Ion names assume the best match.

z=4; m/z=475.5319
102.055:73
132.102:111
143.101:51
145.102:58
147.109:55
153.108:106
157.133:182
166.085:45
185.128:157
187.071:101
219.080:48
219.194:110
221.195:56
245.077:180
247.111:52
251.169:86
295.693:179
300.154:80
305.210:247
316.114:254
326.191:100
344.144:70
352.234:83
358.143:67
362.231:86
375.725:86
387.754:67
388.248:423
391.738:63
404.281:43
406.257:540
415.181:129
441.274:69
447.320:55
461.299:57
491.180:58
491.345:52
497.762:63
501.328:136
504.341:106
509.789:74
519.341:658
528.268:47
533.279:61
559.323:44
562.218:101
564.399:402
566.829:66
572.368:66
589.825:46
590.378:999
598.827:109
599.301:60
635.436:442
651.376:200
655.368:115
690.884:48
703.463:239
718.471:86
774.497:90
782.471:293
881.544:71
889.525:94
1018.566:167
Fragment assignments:
y1 +L 132.102
y2 +K[+304.2054] 564.399
y3 +A 635.436
y4 +M[+15.9949] 782.471
y4(2+) 391.738
y5 +V 881.544
y5(2+) 441.274
y8(2+) +ADE 598.827
y9(2+) +I 655.368
y10(2+) +A 690.884
b1 +[+304.2054]-T 406.257
b2 +I 519.341
b3 +A 590.378
b4 +I 703.463
b5 +A 774.497
b6 +D 889.525
b7 +E 1018.566
y4-64 718.471
y8-64(2+) 566.829
y8-18(2+) 589.825
b2-18 501.328
b3-18 572.368
a2 491.345
int IA-28 157.133
int IA 185.128
int AD 187.071
int M[+15.9949]A 219.080
int DE 245.077
int VM[+15.9949] 247.111
int IAD 300.154
int ADE 316.114
int DEV 344.144
int ADEV 415.181
int DEVM[+15.9949] 491.180
int AK[+304.2054] 504.341
int M[+15.9949]AK[+304.2054] 651.376
immonium E 102.055
whole tag 305.210
Sequence: [+304.2054]-TIAIADEVM[+15.9949]AK[+304.2054]L, probability 99%
Formula: C70[13C]14H147N19[15N]2O25S; Monoisotopic mass: 1898.1008 Da; Precursor mass error: -1.2 ppm; Share of listed intensity explained: 75%; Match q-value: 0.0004; From protein: glutamate-1-semialdehyde 2,1-aminomutase (PTTT1_LOCUS9835, A0A8J9S1V9); Stretches of unproven order: none

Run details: This one is from Phaeodactylum tricornutum. Sample conditions: material: cells. The digestion used trypsin. The instrument was LTQ Orbitrap Velos.